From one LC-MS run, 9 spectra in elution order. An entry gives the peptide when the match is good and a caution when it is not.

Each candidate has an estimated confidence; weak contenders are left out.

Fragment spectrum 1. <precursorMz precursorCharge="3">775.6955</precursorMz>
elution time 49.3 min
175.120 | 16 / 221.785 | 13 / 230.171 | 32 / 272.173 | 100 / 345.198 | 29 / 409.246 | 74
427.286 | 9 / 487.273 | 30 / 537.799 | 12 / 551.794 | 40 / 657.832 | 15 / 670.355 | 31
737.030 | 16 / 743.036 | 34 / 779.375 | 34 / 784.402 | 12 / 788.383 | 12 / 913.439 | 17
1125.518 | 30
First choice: [+229.1629]-DK[+229.1629]DSS[+79.9663]EPDENPATEPR
Certainty: moderate, 70%
Also possible: [+229.1629]-DK[+229.1629]DS[+79.9663]SEPDENPATEPR, very weak, 25%
Neutral mass: 2324.065 Da
Peak assignments, assuming the first: 175.120: y1, 272.173: y2, 670.355: y6, 784.402: y7, 913.439: y8, 1125.518: y10, 345.198: b1, 409.246: b3^2, 487.273: b5-H3PO4^2, 551.794: b6-H3PO4^2, 657.832: b8-H3PO4^2, 779.375: b10-H3PO4^2, 743.036: p-H3PO4^3, 230.171: cleaved tag

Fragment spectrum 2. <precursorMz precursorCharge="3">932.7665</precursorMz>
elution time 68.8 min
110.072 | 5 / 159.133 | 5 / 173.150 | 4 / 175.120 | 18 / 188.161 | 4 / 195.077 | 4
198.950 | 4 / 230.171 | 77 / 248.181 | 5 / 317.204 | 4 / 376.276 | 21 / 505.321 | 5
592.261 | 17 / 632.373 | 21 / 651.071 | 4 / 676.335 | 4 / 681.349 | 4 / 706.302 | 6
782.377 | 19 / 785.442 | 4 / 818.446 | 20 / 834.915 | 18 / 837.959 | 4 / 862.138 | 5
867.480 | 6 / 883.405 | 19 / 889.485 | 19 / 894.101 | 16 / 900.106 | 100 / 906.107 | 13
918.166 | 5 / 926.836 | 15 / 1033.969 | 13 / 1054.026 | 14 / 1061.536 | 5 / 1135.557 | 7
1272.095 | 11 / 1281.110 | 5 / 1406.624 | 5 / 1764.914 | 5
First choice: [+229.1629]-SC[+57.0215]DNASAK[+229.1629]S[+79.9663]SDSDVSDVSAISR
Certainty: weak, 50%
Also possible: [+229.1629]-SC[+57.0215]DNAS[+79.9663]AK[+229.1629]SSDSDVSDVSAISR, very weak, 35%; [+229.1629]-SC[+57.0215]DNASAK[+229.1629]SS[+79.9663]DSDVSDVSAISR, very weak, 5%
Neutral mass: 2795.278 Da
Peak assignments, assuming the first: 175.120: y1, 632.373: y6, 1135.557: y11, 317.204: b1, 592.261: b3, 706.302: b4, 1406.624: y14-H3PO4, 1054.026: y19-H3PO4^2, 681.349: b9-H3PO4^2, 782.377: b11-H3PO4^2, 883.405: b13-H3PO4^2, 1033.969: b16-H3PO4^2, 900.106: p-H3PO4^3, 230.171: cleaved tag

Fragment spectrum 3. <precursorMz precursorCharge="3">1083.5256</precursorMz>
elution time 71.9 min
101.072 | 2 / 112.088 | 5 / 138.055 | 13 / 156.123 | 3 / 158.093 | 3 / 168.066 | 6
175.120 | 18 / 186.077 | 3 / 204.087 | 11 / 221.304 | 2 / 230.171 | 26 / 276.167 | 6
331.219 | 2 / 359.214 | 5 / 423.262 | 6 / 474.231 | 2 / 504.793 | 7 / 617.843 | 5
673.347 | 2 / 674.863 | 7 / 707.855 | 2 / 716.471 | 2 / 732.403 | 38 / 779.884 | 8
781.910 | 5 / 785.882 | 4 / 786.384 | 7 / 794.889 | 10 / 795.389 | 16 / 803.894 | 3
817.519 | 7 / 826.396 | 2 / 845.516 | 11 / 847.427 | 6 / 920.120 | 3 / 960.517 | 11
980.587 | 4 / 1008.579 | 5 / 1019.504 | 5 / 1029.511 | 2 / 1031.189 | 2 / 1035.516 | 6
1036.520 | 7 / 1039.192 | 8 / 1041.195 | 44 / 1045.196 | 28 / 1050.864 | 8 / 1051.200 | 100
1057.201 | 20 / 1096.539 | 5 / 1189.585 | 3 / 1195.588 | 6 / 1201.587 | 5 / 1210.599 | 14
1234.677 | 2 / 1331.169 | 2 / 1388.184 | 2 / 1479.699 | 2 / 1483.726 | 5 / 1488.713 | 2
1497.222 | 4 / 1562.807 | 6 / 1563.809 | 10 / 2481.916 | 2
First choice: [+229.1629]-EK[+229.1629]EYPENVDSSS[+79.9663]RNDIDLQNTTR
Certainty: moderate, 80%
Also possible: [+229.1629]-EK[+229.1629]EYPENVDS[+79.9663]SSRNDIDLQNTTR, very weak, 10%; [+229.1629]-EK[+229.1629]EYPENVDSS[+79.9663]SRNDIDLQNTTR, very weak, 10%
Neutral mass: 3247.555 Da
Peak assignments, assuming the first: 175.120: y1, 276.167: y2, 732.403: y6, 847.427: y7, 960.517: y8, 1189.585: y10, 673.347: y11^2, 359.214: b1, 716.471: b2, 845.516: b3, 423.262: b3^2, 1008.579: b4, 504.793: b4^2, 1234.677: b6, 617.843: b6^2, 674.863: b7^2, 1562.807: b9, 781.910: b9^2, 158.093: y1-NH3, 474.231: y4-NH3, 707.855: y12-H3PO4^2, 794.889: y14-H3PO4^2, 331.219: a1, 817.519: a3, 980.587: a4, 1050.864: p-H3PO4^3, 101.072: immonium Q, 112.088: immonium R-NH3, 230.171: cleaved tag, 795.389: y14-H3PO4^2 M+1, 1563.809: b9 M+1

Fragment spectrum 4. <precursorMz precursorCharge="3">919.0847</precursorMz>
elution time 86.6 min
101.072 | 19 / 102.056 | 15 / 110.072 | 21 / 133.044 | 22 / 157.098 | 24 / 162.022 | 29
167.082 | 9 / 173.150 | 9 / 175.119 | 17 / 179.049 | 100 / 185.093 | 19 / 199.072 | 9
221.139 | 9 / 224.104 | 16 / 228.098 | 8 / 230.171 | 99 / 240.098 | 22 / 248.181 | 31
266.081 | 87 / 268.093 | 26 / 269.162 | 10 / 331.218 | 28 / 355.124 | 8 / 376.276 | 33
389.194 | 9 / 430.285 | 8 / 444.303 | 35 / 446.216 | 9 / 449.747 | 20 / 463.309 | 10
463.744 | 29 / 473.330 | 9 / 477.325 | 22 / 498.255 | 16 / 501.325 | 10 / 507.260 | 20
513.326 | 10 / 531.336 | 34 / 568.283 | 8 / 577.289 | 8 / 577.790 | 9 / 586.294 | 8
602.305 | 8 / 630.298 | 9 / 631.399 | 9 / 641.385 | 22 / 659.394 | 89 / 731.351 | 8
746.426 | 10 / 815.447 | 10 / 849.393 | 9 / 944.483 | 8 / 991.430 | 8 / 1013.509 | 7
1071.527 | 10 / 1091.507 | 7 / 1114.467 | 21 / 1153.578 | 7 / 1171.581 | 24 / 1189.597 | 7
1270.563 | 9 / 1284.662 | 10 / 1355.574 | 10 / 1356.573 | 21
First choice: [+229.1629]-TLSQSS[+79.9663]ESGTLPSGPPGHTMEVSC[+57.0215]
Certainty: moderate, 65%
Also possible: [+229.1629]-TLSQSSES[+79.9663]GTLPSGPPGHTMEVSC[+57.0215], very weak, 25%; [+229.1629]-TLSQSSESGT[+79.9663]LPSGPPGHTMEVSC[+57.0215], very weak, 5%
Neutral mass: 2754.232 Da
Peak assignments, assuming the first: 179.049: y1, 266.081: y2, 1114.467: y10, 1355.574: y13, 331.218: b1, 444.303: b2, 531.336: b3, 659.394: b4, 746.426: b5, 513.326: b3-H2O, 641.385: b4-H2O, 815.447: b6-H3PO4, 944.483: b7-H3PO4, 1189.597: b10-H3PO4, 631.399: a4, 389.194: int. PPGH, 101.072: immonium Q, 102.056: immonium E, 110.072: immonium H, 133.044: immonium C(cam), 230.171: cleaved tag

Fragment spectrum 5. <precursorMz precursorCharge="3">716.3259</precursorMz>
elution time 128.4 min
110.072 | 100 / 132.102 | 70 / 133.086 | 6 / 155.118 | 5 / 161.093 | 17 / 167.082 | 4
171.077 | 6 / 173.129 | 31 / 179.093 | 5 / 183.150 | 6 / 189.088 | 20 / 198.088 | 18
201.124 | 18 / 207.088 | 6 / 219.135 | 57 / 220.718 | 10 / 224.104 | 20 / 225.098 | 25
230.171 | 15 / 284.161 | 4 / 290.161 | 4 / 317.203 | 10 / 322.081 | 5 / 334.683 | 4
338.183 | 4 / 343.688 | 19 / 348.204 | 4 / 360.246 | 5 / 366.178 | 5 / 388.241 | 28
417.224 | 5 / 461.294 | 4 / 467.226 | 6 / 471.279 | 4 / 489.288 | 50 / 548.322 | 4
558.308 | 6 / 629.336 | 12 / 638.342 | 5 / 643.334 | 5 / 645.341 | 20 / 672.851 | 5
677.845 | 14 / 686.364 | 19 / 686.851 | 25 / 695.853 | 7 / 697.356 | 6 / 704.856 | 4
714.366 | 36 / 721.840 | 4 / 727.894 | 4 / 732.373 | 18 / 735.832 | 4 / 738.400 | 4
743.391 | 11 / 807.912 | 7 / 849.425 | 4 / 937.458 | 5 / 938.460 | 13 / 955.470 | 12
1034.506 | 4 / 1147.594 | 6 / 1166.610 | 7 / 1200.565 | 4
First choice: [+229.1629]-SATSSS[+79.9663]PGS[+79.9663]PIHSLETSL
Certainty: very weak, 35%
Also possible: [+229.1629]-SATSSS[+79.9663]PGSPIHS[+79.9663]LETSL, very weak, 15%; [+229.1629]-SATSS[+79.9663]SPGS[+79.9663]PIHSLETSL, very weak, 15%; [+229.1629]-SATS[+79.9663]SSPGS[+79.9663]PIHSLETSL, very weak, 10%
Neutral mass: 2145.956 Da
Peak assignments, assuming the first: 132.102: y1, 219.135: y2, 317.203: b1, 388.241: b2, 489.288: b3, 201.124: y2-H2O, 471.279: b3-H2O, 558.308: b4-H2O, 645.341: b5-H2O, 732.373: b6-H3PO4, 360.246: a2, 461.294: a3, 161.093: int. TS-CO, 171.077: int. TS-H2O, 189.088: int. TS, 207.088: int. HS-H2O, 225.098: int. HS, 322.081: int. S[+79.9663]PG, 338.183: int. IHS, 348.204: int. PIH, 467.226: int. HSLE, 548.322: int. PIHSL, 110.072: immonium H, 230.171: cleaved tag

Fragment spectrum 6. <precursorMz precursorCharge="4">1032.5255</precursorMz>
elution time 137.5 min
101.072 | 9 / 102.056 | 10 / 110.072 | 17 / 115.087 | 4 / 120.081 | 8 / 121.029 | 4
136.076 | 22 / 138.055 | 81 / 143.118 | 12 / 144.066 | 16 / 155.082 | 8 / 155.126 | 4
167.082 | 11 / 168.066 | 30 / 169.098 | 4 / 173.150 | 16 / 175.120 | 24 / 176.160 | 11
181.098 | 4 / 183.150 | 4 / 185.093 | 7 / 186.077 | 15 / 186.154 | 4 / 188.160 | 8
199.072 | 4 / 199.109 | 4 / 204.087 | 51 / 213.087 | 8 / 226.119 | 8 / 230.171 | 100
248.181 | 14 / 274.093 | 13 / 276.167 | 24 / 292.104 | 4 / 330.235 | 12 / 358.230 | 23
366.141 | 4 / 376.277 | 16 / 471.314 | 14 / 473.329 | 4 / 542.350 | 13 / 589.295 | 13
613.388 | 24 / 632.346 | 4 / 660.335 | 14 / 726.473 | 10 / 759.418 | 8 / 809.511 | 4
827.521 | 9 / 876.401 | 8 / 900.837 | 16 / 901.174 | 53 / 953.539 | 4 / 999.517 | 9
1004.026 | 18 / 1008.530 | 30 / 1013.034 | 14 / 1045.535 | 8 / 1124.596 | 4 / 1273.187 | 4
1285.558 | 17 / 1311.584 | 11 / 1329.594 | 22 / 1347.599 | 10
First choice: [+229.1629]-QLAALTLEDEEEVK[+229.1629]K[+229.1629]EADPGETS[+79.9663]SEAPSETR
Certainty: weak, 55%
Also possible: [+229.1629]-QLAALTLEDEEEVK[+229.1629]K[+229.1629]EADPGET[+79.9663]SSEAPSETR, very weak, 30%
Neutral mass: 4126.073 Da
Peak assignments, assuming the first: 175.120: y1, 276.167: y2, 589.295: y5, 660.335: y6, 876.401: y8, 358.230: b1, 471.314: b2, 542.350: b3, 613.388: b4, 726.473: b5, 827.521: b6, 900.837: b18^3, 1329.594: y13-H3PO4, 809.511: b6-H2O, 330.235: a1, 101.072: immonium Q, 102.056: immonium E, 230.171: cleaved tag

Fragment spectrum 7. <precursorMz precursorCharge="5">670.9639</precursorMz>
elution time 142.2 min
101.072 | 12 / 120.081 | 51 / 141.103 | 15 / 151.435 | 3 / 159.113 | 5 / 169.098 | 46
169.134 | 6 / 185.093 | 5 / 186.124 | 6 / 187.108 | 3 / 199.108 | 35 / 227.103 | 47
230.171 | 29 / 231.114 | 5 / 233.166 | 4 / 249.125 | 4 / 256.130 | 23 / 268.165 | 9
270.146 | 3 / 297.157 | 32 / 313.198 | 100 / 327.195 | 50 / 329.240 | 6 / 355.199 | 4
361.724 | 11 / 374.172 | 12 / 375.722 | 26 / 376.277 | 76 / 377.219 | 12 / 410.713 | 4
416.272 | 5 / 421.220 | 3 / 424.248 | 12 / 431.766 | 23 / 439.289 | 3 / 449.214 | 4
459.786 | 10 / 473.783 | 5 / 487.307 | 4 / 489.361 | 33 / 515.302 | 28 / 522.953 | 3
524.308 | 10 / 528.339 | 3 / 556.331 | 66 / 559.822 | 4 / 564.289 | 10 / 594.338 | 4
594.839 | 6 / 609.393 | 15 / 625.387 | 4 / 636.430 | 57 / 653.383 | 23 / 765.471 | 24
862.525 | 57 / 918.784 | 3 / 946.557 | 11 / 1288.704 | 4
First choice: [+229.1629]-VSAS[+79.9663]PPPVTASTPAQFTSVSPAVPEFLK[+229.1629]
Certainty: strong, 90%
Also possible: none in contention
Theoretical neutral mass: 3349.7617 Da
Precursor error: +6.4 ppm
Intensity explained: 67%
Backbone bonds with an ion: 8 of 27
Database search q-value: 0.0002
Neutral mass: 3349.783 Da
Peak assignments: 376.277: y1, 489.361: y2, 636.430: y3, 765.471: y4, 862.525: y5, 431.766: y5^2, 329.240: b1, 416.272: b2, 487.307: b3, 556.331: b4-H3PO4, 653.383: b5-H3PO4, 946.557: b8-H3PO4, 141.103: int. PA-CO, 159.113: int. SV-CO, 169.098: int. PA, 185.093: int. SP, 187.108: int. SV, 199.108: int. TP, 227.103: int. PE, 231.114: int. FT-H2O, 249.125: int. FT, 256.130: int. SPA, 268.165: int. PAV, 270.146: int. TPA, 297.157: int. PAQ, 355.199: int. VSPA, 374.172: int. PEF, 101.072: immonium Q, 120.081: immonium F, 230.171: cleaved tag

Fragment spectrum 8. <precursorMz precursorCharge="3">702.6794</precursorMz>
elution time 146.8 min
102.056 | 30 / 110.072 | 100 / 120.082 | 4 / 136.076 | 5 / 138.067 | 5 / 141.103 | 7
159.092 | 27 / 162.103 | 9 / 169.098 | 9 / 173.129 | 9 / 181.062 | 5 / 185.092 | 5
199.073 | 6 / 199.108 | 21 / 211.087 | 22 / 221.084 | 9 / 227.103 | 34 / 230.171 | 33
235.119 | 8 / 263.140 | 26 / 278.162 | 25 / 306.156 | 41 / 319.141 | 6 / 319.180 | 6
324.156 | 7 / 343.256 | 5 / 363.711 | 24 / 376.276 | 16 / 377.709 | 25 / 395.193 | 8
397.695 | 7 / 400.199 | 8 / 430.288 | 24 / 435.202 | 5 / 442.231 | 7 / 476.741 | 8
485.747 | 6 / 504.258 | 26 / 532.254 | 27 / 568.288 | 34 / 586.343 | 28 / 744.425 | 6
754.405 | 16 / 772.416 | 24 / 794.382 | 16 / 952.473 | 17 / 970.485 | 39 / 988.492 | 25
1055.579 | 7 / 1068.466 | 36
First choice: [+229.1629]-LSS[+79.9663]SWESLLPEPAHPF
Certainty: weak, 45%
Also possible: [+229.1629]-LSSS[+79.9663]WESLLPEPAHPF, weak, 45%; [+229.1629]-LSSSWES[+79.9663]LLPEPAHPF, very weak, 5%
Neutral mass: 2105.016 Da
Peak assignments, assuming the first: 263.140: y2, 400.199: y3, 568.288: y5, 794.382: y7, 397.695: y7^2, 343.256: b1, 430.288: b2, 586.343: b4-H3PO4, 772.416: b5-H3PO4, 988.492: b7-H3PO4, 1068.466: b7-H2O, 141.103: int. PA-CO, 169.098: int. PA, 199.108: int. PE-CO, 227.103: int. PE, 235.119: int. HP, 306.156: int. PAH, 324.156: int. PEP, 395.193: int. PEPA, 435.202: int. EPAH, 532.254: int. PEPAH, 102.056: immonium E, 110.072: immonium H, 120.082: immonium F, 159.092: immonium W, 230.171: cleaved tag

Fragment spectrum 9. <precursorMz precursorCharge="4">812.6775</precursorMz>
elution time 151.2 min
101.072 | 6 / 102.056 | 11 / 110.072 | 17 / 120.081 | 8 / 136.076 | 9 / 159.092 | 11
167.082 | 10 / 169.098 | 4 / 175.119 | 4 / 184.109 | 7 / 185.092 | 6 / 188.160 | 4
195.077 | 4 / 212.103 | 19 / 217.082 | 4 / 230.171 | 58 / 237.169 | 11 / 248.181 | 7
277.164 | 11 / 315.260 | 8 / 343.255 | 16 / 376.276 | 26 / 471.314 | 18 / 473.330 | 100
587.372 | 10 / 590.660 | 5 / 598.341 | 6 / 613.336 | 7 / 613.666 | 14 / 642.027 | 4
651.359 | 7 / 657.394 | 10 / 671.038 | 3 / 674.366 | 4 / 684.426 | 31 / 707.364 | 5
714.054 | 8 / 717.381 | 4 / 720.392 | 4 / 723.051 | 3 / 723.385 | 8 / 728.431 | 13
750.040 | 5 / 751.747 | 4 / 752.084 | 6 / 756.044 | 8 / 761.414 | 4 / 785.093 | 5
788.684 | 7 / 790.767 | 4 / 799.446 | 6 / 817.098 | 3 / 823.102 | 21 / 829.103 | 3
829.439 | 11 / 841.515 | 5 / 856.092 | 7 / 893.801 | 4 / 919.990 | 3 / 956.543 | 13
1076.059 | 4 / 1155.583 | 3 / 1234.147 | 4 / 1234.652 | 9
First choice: [+229.1629]-LQWAIDEEELRRSLS[+79.9663]ELADPNPK[+229.1629]
Certainty: weak, 55%
Also possible: [+229.1629]-LQWAIDEEELRRS[+79.9663]LSELADPNPK[+229.1629], weak, 45%
Neutral mass: 3246.681 Da
Peak assignments, assuming the first: 376.276: y1, 473.330: y2, 237.169: y2^2, 587.372: y3, 684.426: y4, 799.446: y5, 343.255: b1, 471.314: b2, 657.394: b3, 728.431: b4, 841.515: b5, 956.543: b6, 919.990: b13-NH3^2, 315.260: a1, 184.109: int. PN-CO, 212.103: int. PN, 101.072: immonium Q, 102.056: immonium E, 159.092: immonium W, 230.171: cleaved tag

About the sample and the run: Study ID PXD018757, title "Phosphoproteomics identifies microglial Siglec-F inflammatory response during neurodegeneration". organism=Mus musculus. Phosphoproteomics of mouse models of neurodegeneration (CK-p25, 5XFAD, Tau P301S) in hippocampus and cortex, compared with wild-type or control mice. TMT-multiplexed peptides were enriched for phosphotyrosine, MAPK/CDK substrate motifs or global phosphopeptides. Conditions of this sample: method: TMT labelled, phosphopeptide enrichment, LC-MS/MS. Proteins were digested with trypsin. Fragmentation | HCD.